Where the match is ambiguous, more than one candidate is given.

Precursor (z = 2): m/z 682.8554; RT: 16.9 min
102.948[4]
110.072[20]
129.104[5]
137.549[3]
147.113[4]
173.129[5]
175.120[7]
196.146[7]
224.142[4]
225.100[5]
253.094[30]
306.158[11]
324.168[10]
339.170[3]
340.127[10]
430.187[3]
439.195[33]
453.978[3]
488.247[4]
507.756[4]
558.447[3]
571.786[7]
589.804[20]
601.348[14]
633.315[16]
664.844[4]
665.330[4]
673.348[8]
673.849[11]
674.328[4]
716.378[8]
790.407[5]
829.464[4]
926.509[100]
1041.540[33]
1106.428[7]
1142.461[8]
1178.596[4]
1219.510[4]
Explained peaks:
m/z 110.07: immonium H
m/z 175.12: y1
m/z 225.10: internal SH
m/z 253.09: internal HD
m/z 306.16: b3-H2O
m/z 324.17: b3
m/z 340.13: internal SHD
m/z 439.20: b4
m/z 589.80: y10^2
m/z 601.35: y5
m/z 633.32: y11^2
m/z 673.85: precursor-H2O^2
m/z 674.33: precursor-NH3^2
m/z 716.38: y6
m/z 829.46: y7
m/z 926.51: y8
m/z 1041.54: y9
m/z 1178.60: y10
Assignment: VSHDPLDLQNAR (prob. 99%)
Monoisotopic mass: 1363.6844 Da
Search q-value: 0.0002
Source protein: Molybdopterin oxidoreductase (C3Y92_09795, A0A4P6HN99)
Position in protein: 162-173
Residues the ladder does not order: L8-A11

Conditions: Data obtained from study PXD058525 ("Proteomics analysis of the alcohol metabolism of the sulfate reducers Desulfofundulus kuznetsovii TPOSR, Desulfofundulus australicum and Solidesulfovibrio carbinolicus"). Peptides were produced with trypsin as the protease. The mass spectrometer used was Orbitrap Exploris 480, with HCD as the fragmentation method.